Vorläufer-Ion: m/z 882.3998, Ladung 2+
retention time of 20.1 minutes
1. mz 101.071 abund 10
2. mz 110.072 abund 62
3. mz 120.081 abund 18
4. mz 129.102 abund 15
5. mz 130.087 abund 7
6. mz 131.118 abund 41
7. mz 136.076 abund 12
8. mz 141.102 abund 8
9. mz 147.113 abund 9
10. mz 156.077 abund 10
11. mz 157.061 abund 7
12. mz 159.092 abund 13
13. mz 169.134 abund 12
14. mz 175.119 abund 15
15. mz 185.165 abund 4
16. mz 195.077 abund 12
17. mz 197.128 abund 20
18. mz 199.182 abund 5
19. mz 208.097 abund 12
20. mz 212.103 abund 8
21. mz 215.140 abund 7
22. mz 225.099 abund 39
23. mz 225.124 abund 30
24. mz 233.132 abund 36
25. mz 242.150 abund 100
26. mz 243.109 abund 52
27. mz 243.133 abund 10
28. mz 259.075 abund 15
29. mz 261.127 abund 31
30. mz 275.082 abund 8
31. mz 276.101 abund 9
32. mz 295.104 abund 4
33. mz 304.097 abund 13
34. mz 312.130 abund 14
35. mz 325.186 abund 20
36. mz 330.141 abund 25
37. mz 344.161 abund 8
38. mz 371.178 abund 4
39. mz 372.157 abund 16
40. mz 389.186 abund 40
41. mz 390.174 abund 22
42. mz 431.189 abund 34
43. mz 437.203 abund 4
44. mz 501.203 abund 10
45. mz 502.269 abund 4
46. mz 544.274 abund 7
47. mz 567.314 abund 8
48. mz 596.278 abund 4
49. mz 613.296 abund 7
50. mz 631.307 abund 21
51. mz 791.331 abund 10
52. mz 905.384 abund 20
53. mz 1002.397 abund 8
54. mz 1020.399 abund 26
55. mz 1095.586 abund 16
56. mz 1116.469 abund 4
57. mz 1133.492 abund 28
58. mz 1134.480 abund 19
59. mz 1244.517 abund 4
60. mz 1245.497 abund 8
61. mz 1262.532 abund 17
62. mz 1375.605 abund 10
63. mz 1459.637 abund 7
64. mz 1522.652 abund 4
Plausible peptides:
- LQM[+15.9949]LELDNC[+57.0215]SLTSHS (0.99)
Calculated monoisotopic mass: 1762.7866 Da; Mass error: -0.9 ppm; Explained intensity: 70%; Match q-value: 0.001; From protein: NACHT, LRR and PYD domains-containing protein 3 (Nlrp3, Q8R4B8); Protein positions: 940-954; Neutral mass: 1762.785 Da
Matched peaks:
242.15,b2
110.07,H immonium
243.11,y2
389.19,b3
225.10,y2-H2O
233.13,int. M[+15.9949]L-CO
431.19,y4
261.13,int. M[+15.9949]L
225.12,b2-NH3
1133.49,b9
1020.40,y9
330.14,y3
631.31,b5
905.38,y8
197.13,int. LT-H2O
325.19,b3-CH4SO
1262.53,y11
372.16,b3-NH3
312.13,y3-H2O
101.07,Q immonium
243.13,int. LE
1375.61,y12
791.33,y7
276.10,int. QM[+15.9949]
1002.40,y9-H2O
1245.50,y11-NH3
567.31,b5-CH4SO
275.08,int. NC[+57.0215]
544.27,y5
613.30,b5-H2O
215.14,int. LT
1244.52,y11-H2O
502.27,b4
1522.65,y13
1116.47,b9-NH3
371.18,b3-H2O

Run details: The analysed material came from Mus musculus. Enzyme: trypsin. Recorded with HCD fragmentation (instrument: Q Exactive HF).